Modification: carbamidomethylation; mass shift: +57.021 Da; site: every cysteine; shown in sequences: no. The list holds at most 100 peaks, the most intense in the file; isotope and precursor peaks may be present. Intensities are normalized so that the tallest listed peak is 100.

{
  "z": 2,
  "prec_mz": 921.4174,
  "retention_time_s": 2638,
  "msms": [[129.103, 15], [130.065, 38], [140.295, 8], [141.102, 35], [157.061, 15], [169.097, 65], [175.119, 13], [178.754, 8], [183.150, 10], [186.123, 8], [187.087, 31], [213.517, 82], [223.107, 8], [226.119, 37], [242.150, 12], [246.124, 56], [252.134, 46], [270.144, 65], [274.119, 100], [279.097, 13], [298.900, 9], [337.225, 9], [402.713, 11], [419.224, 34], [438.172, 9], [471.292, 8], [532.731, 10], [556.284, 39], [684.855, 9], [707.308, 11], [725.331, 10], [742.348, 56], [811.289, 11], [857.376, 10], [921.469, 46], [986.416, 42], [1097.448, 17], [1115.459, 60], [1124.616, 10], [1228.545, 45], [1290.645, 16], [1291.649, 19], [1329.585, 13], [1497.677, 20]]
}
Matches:
#1 SWAPATIEEDGEHNGTK 0.98
Calculated monoisotopic mass: 1840.8228 Da; Explained intensity: 61%; Bonds covered: 10 of 16; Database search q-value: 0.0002; Protein match: Protein transport protein SEC13 (SEC13, Q04491); Organism: Saccharomyces cerevisiae; Cleavage: one end was not made by the enzyme; Order not fixed by the main ion series: S1-W2, P4-A5, G11-E12, N14-K17
Fragment assignments: 419.224: y4, 556.284: y5, 742.348: y7, 857.376: y8, 986.416: y9, 1115.459: y10, 1228.545: y11, 1329.585: y12, 1497.677: y14, 274.119: b2, 129.103: y1-H2O, 1097.448: y10-H2O, 246.124: a2, 141.102: internal AP-CO, 169.097: internal AP, 252.134: internal PAT-H2O, 270.144: internal PAT, 438.172: internal GEHN

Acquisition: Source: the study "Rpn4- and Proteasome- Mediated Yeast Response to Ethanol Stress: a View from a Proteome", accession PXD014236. Sample from Saccharomyces cerevisiae. Recorded for this sample: medium: YPD. The peptides come from proteins digested with trypsin. The data come from Q Exactive HF.